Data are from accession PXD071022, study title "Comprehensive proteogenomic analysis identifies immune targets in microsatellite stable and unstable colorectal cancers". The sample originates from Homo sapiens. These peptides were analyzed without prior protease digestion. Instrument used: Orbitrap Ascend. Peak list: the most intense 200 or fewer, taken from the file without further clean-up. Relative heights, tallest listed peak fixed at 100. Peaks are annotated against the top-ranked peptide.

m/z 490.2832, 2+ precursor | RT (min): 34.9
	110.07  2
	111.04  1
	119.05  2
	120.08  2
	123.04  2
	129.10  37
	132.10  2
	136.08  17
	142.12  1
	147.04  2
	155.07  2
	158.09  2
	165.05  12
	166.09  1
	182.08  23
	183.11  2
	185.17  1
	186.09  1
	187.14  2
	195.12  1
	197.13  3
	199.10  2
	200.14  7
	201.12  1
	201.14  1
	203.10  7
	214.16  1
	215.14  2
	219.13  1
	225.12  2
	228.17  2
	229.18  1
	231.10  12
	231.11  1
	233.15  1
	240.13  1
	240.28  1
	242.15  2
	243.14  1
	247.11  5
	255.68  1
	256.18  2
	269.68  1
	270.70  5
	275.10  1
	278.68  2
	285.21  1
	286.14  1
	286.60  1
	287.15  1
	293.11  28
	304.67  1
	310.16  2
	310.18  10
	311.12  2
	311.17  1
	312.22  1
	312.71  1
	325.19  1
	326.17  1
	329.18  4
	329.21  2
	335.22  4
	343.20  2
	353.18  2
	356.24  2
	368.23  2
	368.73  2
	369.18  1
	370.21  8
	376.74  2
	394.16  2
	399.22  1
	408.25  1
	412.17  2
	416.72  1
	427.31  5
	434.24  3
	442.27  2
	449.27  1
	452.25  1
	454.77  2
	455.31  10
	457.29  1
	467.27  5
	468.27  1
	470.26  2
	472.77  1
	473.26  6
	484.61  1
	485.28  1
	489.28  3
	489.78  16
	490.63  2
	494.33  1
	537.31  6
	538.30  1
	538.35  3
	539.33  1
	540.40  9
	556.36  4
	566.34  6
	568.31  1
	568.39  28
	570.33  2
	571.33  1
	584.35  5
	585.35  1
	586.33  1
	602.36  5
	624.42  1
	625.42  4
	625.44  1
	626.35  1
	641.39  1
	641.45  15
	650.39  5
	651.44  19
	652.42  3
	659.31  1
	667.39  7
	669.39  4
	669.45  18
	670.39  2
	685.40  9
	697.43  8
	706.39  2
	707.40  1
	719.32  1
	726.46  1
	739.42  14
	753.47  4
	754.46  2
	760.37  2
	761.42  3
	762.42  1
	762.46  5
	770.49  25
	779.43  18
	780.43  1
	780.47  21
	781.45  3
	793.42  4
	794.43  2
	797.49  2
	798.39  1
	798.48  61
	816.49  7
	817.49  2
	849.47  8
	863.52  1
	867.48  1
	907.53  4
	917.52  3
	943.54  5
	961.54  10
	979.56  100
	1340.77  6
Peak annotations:
* 136.08 = Imm-Y
* 182.08 = y1
* 285.21 = b2
* 293.11 = y2-H2O
* 311.12 = y2
* 335.22 = b6^2
* 356.24 = b3
* 394.16 = y3-H2O
* 412.17 = y3
* 427.31 = a4
* 455.31 = b4
* 540.40 = a5
* 568.39 = b5
* 651.44 = b6-H2O
* 770.49 = a7
* 780.47 = b7-H2O
* 798.48 = b7
* 979.56 = prec
Top candidate: RKAVLTEY 0.99
Mods: none | Elemental formula: C44H74N12O13 | Error: +2.1 ppm | Matched intensity: 44% | Backbone bonds with an ion: 6 of 7 | From protein: Proline and serine-rich protein 1 (PROSER1, Q86XN7) | Organism: Homo sapiens | Stretches of unproven order: R1-K2